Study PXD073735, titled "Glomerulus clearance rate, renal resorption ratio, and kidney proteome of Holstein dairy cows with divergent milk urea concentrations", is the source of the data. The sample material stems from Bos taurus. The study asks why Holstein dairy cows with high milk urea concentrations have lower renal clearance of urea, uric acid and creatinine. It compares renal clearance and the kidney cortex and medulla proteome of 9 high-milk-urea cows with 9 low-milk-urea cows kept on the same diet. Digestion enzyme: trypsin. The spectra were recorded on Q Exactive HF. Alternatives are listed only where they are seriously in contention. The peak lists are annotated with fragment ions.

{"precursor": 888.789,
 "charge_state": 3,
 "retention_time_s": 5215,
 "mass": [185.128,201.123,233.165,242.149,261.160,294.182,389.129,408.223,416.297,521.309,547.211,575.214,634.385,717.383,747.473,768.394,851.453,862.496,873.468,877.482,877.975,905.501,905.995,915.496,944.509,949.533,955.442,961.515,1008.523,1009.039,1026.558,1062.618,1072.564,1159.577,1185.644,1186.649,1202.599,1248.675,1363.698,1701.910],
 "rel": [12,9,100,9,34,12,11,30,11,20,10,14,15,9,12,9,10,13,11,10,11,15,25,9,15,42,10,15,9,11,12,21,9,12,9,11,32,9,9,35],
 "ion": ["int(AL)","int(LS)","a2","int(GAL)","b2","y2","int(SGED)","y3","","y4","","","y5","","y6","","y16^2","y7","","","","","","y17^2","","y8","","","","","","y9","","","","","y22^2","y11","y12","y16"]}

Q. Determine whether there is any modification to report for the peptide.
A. No modifications to list.

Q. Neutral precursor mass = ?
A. By the relation M = (m/z − 1.00728) × 3, M is 2663.345 Da.

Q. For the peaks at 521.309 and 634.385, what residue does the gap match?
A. With a residue mass of 113.084, leucine or isoleucine (L/I) matches the gap of 113.076.

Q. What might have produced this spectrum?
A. FLSGEDWKPGALDDALSDILINFK (99%)

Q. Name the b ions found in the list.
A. b2.